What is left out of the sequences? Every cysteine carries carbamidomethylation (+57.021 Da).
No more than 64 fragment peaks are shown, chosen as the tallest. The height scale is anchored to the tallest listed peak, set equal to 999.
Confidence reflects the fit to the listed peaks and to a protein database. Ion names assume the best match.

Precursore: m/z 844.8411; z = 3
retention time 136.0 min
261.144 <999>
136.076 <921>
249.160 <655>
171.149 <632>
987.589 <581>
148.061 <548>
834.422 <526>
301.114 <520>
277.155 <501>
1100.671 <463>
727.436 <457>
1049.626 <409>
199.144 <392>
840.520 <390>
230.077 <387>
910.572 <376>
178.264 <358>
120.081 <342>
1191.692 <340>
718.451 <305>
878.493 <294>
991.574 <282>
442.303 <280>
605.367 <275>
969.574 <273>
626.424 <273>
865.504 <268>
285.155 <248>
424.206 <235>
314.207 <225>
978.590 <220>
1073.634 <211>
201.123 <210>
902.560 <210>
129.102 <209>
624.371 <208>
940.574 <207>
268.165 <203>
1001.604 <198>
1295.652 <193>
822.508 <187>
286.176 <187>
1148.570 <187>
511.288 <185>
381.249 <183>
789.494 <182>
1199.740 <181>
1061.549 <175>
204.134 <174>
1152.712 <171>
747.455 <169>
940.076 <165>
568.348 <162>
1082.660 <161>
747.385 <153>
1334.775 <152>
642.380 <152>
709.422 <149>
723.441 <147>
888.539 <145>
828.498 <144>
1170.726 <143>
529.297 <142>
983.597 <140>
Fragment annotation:
261.144  y2
136.076  Imm-Y
249.160  int YL-28
171.149  a2
987.589  b9
148.061  y1
277.155  int YL
1100.671  b10
727.436  b7
1049.626  y9
199.144  b2
840.520  b8
120.081  Imm-F
442.303  int KTLV
969.574  b9-18
865.504  y7
285.155  int VGQ
424.206  y3
314.207  int TLV
978.590  y8
201.123  int SL
940.574  b18-17^2
268.165  b3-18
822.508  b8-18
286.176  b3
381.249  b4-18
1199.740  b11
940.076  b18-18^2
1082.660  b10-18
709.422  b7-18
Proposed sequence: VVSLSQLLFIVGQVAIKTLVYLE (99%)
PTMs: none
Formula: C121H202N26O32
Calculated monoisotopic mass: 2531.4978 Da
Error: +1.4 ppm
Bond coverage: 13 of 22
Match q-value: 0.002
From protein: Condensin complex subunit 1 (YCS4, Q06156)
Residues: 840-862
Measured neutral mass: 2531.501 Da
Residues the ladder does not order: L4-L7, G12-V14, K17-V20

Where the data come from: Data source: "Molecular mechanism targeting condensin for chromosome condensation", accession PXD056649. Species of origin: Saccharomyces cerevisiae. Digestion was done with trypsin. Instrument: Orbitrap Fusion Lumos.